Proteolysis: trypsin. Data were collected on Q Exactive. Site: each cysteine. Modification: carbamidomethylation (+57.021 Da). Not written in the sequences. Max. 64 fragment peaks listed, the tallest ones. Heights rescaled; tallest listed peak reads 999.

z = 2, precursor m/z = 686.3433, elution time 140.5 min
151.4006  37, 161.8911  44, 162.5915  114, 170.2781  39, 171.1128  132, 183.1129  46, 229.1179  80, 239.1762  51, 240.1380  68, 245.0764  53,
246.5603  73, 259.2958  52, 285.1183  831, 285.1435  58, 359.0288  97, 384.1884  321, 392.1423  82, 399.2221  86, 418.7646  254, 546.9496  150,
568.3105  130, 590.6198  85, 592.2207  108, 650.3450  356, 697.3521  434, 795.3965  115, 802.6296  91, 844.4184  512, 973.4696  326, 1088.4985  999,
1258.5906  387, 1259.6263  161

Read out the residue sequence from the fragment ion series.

Charge 2+ and m/z 686.3433 put the neutral mass of the precursor at 1370.672 Da.

The y ladder begins at 19.018 (water plus a proton) and is read from the C-terminus:
y2 285.1183: +266.1005 = a gap consistent with E + H
y3 384.1884: +99.0701 = V
y5 568.3105: +184.1221 = a gap consistent with A + L/I
y6 697.3521: +129.0416 = E
y7 844.4184: +147.0663 = F
y8 973.4696: +129.0512 = E
y9 1088.4985: +115.0289 = D
y11 1258.5906: +170.0921 = a gap consistent with A + V, or G + L/I
The whole peptide (MH+) lies 113.09 above the last y ion, matching L/I

b series, N-terminal residue first, counted from a proton (1.007):
b2 171.1128: +170.1055 = a gap consistent with A + V, or G + L/I
b4 399.2221: +228.1093 = a gap consistent with D + L/I, or E + V, or M + P

The complement of y 1258.5906 lies 57.02 from b 171.1128: G
The complement of y 1088.4985 lies 113.08 from b 171.1128: L/I

The steps fix LGLDEFE[gap 184.1221]V[gap 266.1005], where a mass stands for residues that they leave open. Mass does not tell L from I, so L stands for either.

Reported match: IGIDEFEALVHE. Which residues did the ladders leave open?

Gap 184.1221 -> AL (184.121)
Gap 266.1005 -> HE (266.102)
Whole peptide: calculated 1370.672 Da, measured 1370.672.

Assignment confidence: confident
Ion assignments:
- b2, 171.1128
- int(ID), 229.1179
- int(DE), 245.0764
- y2, 285.1183
- y3, 384.1884
- int(DEF), 392.1423
- b4, 399.2221
- y5, 568.3105
- y6, 697.3521
- y7, 844.4184
- y8, 973.4696
- y9, 1088.4985
- y11, 1258.5906